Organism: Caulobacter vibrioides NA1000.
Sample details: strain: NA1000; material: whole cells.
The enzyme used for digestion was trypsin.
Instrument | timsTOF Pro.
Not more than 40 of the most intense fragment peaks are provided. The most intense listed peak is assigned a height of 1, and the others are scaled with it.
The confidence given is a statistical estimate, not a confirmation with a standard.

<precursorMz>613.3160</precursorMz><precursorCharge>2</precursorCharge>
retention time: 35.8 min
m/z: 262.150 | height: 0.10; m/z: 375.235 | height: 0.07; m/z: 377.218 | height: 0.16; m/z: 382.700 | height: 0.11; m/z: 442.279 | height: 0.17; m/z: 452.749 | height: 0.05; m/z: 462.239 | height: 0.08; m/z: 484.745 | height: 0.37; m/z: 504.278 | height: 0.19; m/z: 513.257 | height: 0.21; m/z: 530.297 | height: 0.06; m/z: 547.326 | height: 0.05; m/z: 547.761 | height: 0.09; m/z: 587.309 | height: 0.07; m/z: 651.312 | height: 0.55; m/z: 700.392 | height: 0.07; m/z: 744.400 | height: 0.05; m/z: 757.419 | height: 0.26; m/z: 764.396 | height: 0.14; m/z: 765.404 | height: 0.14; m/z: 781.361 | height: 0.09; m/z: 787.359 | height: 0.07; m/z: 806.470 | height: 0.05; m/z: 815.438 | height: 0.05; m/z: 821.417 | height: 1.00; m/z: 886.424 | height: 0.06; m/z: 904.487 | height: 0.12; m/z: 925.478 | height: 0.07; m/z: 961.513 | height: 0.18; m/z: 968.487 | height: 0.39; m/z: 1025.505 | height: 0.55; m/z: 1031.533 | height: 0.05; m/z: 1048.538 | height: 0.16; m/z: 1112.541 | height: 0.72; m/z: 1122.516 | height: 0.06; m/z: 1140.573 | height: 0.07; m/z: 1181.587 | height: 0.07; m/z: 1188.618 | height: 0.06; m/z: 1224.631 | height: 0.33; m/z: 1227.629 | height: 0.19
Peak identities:
mz,ion
262.150,y2
375.235,y3
504.278,y4
651.312,y5
764.396,y6
382.700,y6 2+
821.417,y7
968.487,y8
484.745,y8 2+
1025.505,y9
513.257,y9 2+
1112.541,y10
462.239,b5
757.419,y7-CH4SO
904.487,y8-CH4SO
452.749,y8-CH4SO 2+
961.513,y9-CH4SO
1048.538,y10-CH4SO
Proposed peptides: {"ISGFGLM(+15.99)EISR": "99%"}
Chemical formula: C53H88N14O17S | Precursor mass error: +0.2 ppm | Matched intensity: 72% | Bond coverage: 9 of 10 | Observed mass: 1224.617 Da